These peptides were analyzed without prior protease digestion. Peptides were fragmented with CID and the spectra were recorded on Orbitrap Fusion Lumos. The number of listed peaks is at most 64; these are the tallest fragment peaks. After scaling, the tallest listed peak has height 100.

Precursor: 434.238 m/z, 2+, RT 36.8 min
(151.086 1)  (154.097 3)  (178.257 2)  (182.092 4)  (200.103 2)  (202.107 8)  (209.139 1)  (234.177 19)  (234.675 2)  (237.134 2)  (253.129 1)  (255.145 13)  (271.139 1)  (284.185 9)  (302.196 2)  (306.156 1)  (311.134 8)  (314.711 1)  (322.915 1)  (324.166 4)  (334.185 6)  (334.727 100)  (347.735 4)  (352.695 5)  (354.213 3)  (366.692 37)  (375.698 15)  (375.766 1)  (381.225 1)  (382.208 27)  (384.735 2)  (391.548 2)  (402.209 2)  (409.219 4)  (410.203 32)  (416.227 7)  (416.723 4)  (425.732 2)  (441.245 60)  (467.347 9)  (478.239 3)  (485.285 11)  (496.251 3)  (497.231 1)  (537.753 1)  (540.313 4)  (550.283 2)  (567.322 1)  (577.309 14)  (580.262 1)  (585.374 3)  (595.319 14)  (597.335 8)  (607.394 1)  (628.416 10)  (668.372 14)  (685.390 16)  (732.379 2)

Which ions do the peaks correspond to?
[(255.15, "y2"), (354.21, "y3"), (441.25, "y4"), (540.31, "y5"), (597.34, "y6"), (668.37, "y7"), (200.10, "b2"), (271.14, "b3"), (375.70, "b8^2"), (237.13, "y2-H2O"), (182.09, "b2-H2O"), (253.13, "b3-H2O"), (311.13, "b4-NH3"), (409.22, "b5-H2O"), (410.20, "b5-NH3"), (496.25, "b6-H2O"), (497.23, "b6-NH3"), (595.32, "b7-H2O"), (732.38, "b8-H2O"), (366.69, "b8-H2O^2"), (306.16, "internal SVH-H2O"), (324.17, "internal SVH")]

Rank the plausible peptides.
QAAGVSVHV (0.99)

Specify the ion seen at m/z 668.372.
m/z 668.372 corresponds to y7, i.e. the last 7 residues (AGVSVHV), charge 1+.

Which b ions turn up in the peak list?
b2, b3 and b8.